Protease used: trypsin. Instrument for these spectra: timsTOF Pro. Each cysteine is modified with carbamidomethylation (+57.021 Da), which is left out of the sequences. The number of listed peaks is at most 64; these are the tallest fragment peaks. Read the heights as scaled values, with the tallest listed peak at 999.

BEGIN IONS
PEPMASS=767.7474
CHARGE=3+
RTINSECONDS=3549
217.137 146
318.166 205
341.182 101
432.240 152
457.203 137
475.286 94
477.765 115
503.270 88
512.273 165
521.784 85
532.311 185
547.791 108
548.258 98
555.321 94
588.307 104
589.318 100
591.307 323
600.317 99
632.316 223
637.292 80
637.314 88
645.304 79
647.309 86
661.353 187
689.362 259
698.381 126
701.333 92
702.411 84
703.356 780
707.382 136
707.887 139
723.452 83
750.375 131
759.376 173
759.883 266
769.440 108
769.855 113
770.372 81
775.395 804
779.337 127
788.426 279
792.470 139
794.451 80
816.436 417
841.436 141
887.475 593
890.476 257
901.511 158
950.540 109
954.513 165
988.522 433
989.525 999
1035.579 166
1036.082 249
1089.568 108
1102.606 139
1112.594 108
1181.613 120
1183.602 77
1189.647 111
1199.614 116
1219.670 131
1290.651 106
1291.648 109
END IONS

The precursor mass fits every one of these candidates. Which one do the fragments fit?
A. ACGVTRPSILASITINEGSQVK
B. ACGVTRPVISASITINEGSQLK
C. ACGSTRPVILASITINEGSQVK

The answer is B. Matches among the b and y ions: 3 for A, 16 for B and 2 for C.

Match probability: 99%
Peak identities: 989.525 -> y9, 775.395 -> y7, 591.307 -> b12-H2O^2, 1036.082 -> y20^2 iso1, 661.353 -> y6, 532.311 -> y5, 1035.579 -> y20^2, 512.273 -> b10-H2O^2, 954.513 -> b9, 841.436 -> b8, 1102.606 -> y10, 707.887 -> b14^2 iso1, 707.382 -> b14^2, 698.381 -> b14-H2O^2, 1181.613 -> b12-H2O, 1199.614 -> b12, 477.765 -> b9^2, 1189.647 -> y11, 547.791 -> b11-H2O^2, 1112.594 -> b11, 600.317 -> b12^2, 475.286 -> y4, 645.304 -> b6